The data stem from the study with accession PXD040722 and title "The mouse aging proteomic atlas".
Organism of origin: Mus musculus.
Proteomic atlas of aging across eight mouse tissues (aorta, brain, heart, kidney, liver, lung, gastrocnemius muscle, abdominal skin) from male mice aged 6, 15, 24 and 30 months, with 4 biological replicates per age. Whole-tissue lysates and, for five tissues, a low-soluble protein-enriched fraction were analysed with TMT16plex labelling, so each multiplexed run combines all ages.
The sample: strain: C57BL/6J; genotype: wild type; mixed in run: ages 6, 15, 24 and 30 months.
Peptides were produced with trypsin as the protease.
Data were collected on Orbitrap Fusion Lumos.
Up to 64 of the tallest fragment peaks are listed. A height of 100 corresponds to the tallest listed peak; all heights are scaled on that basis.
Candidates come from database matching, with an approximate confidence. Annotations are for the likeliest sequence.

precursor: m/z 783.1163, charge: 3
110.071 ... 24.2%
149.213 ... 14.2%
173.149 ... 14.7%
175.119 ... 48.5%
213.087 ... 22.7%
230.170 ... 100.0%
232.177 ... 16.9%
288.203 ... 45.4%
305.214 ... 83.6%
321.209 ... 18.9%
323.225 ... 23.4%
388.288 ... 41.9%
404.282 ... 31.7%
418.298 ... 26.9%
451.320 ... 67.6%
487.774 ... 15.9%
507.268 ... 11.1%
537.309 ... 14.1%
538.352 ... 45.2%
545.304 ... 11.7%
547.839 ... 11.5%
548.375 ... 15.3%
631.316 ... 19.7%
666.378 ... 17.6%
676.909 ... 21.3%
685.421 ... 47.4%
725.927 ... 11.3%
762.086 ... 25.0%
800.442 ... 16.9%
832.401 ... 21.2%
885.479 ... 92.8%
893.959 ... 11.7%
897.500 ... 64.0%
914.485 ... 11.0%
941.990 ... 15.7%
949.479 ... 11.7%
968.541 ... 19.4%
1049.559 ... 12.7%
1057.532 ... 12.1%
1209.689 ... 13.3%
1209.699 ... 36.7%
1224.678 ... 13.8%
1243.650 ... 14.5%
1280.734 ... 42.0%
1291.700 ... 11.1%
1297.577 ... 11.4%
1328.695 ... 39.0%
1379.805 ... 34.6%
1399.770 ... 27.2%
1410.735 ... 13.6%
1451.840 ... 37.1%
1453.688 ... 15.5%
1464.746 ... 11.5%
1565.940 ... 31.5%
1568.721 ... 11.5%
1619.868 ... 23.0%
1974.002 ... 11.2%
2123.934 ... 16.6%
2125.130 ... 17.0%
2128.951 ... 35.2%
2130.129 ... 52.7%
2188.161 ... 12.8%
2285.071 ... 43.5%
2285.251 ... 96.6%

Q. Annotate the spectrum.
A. [(305.214, "cleaved tag"), (418.298, "b1"), (451.320, "y1"), (538.352, "y2"), (547.839, "b4++"), (685.421, "y3"), (725.927, "b8++"), (800.442, "y4"), (897.500, "y5"), (968.541, "y6"), (1209.699, "b5"), (1280.734, "b6"), (1379.805, "b7")]

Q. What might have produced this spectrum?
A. (+304.21)-IK(+304.21)EDDAVAPDFSK(+304.21) (confident)

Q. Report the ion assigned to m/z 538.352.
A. m/z 538.352 represents y2, namely the last 2 residues (SK), charge 1+.

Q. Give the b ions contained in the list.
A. b1, b4, b5, b6, b7 and b8.

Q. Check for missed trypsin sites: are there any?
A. Yes; the enzyme missed 1, after K2.